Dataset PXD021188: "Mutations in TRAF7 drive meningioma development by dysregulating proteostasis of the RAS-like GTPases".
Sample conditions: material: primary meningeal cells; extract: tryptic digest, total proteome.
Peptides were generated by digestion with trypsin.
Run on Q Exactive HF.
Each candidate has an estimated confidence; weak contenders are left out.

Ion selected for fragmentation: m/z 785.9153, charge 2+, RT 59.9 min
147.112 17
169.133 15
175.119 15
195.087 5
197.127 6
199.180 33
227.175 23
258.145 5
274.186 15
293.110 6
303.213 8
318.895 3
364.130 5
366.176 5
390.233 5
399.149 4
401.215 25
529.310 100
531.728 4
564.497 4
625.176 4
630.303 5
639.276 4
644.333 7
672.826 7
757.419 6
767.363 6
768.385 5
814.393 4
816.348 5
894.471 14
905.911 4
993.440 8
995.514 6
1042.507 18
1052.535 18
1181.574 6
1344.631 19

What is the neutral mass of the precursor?
Applying (m/z − 1.00728) × 2 yields 1569.816 Da.

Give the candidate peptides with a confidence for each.
ILYEGTHLDPERK
P(correct): 99%
Competing matches: -

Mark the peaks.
{"y1": 147.112, "a2": 199.180, "b2": 227.175, "int YE": 293.110, "y2": 303.213, "int HLD": 366.176, "b3": 390.233, "y4": 529.310, "y5": 644.333, "y11++": 672.826, "y6": 757.419, "b7": 814.393, "y7": 894.471, "y8": 995.514, "b9": 1042.507, "y9": 1052.535, "y10": 1181.574, "y11": 1344.631}

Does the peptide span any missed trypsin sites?
1 (after R12).

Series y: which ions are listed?
y1, y2, y4, y5, y6, y7, y8, y9, y10 and y11.

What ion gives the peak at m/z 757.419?
m/z 757.419 represents y6, namely the last 6 residues (LDPERK), charge 1+.

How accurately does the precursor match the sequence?
The theoretical m/z is 785.9148, which gives an error of +0.6 ppm.